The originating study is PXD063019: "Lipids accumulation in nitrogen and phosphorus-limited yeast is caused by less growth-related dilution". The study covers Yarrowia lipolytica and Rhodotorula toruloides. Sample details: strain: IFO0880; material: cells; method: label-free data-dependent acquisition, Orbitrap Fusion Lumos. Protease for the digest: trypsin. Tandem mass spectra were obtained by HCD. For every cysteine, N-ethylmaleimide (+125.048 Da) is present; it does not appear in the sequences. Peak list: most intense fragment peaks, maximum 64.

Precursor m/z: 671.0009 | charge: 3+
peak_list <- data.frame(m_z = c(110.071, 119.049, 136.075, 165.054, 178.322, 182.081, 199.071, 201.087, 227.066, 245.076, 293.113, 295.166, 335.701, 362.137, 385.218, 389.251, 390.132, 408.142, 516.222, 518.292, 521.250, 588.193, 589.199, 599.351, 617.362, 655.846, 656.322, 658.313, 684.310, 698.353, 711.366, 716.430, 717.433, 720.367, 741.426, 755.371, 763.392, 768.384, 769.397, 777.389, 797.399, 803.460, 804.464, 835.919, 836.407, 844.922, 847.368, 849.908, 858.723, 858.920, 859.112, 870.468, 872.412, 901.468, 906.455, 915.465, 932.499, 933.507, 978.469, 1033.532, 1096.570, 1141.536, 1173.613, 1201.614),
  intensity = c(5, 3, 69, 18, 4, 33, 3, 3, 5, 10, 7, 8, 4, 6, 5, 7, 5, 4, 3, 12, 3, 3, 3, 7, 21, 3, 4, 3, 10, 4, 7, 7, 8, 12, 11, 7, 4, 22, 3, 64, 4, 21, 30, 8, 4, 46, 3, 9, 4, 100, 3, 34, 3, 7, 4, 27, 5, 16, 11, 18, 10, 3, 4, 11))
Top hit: RIDTLAAEYPAHTNYLY (prob. 99%)
Molecular formula: C92H135N23O28
Mass error: -1.9 ppm
Observed mass: 2009.981 Da
Cleavage: one end was not made by the enzyme
Order not fixed by the main ion series: R1-D3, T4-L5, P10-A11, H12-T13
Assignments:
110.071: imm(H)
136.075: imm(Y)
182.081: y(1)+
201.087: internal-AE
293.113: internal-EY
295.166: y(2)+
335.701: b(6)++
385.218: b(3)+
516.222: internal-HTNY
521.250: internal-PAHTN
599.351: b(5)+
684.310: internal-PAHTNY
711.366: b(13)-H2O++
720.367: b(13)++
741.426: b(7)+
768.384: b(14)-H2O++
777.389: b(14)++
849.908: b(15)-H2O++
858.920: b(15)++
870.468: b(8)+
906.455: b(16)-H2O++
915.465: b(16)++
978.469: y(8)+
1033.532: b(9)+
1141.536: y(9)+
1201.614: b(11)+